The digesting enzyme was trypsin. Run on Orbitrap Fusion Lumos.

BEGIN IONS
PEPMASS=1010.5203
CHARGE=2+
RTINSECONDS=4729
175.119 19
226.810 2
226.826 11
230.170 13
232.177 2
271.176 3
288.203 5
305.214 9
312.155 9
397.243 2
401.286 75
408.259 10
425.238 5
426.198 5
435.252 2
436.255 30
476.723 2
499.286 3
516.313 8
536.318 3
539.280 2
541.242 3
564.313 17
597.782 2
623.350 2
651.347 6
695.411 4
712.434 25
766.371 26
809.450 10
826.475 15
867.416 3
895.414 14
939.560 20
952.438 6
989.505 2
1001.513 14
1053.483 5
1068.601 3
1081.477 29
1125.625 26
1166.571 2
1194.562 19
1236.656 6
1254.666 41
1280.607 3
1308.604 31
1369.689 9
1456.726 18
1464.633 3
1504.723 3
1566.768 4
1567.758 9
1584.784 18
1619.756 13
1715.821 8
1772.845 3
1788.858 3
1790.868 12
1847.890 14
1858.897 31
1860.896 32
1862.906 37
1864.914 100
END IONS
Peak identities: 175.119 [y1] | 288.203 [y2] | 401.286 [y3] | 516.313 [y4] | 712.434 [y6] | 826.475 [y7] | 939.560 [y8] | 1068.601 [y9] | 1125.625 [y10] | 1254.666 [y11] | 1369.689 [y12] | 1456.726 [y13] | 1584.784 [y14] | 436.255 [b1] | 564.313 [b2] | 651.347 [b3] | 766.371 [b4] | 895.414 [b5] | 952.438 [b6] | 1081.477 [b7] | 1194.562 [b8] | 1308.604 [b9] | 1504.723 [b11] | 1619.756 [b12] | 271.176 [y2-NH3] | 499.286 [y4-NH3] | 695.411 [y6-NH3] | 809.450 [y7-NH3] | 1236.656 [y11-H2O] | 1566.768 [y14-H2O] | 1567.758 [y14-NH3] | 1715.821 [b13-NH3] | 408.259 [a1] | 536.318 [a2] | 623.350 [a3] | 867.416 [a5] | 1053.483 [a7] | 1166.571 [a8] | 1280.607 [a9] | 1001.513 [prec-H2O++] | 312.155 [internal PVD] | 425.238 [internal PVDI] | 426.198 [internal NPVD] | 305.214 [whole tag]
Peptide candidates:
1. [TMTpro]-MQSDEGEINPVDILR [0.99]
Modifications: a TMTpro tag on the N-terminus | Mass error: -0.3 ppm | Explained intensity: 68% | Observed mass: 2019.026 Da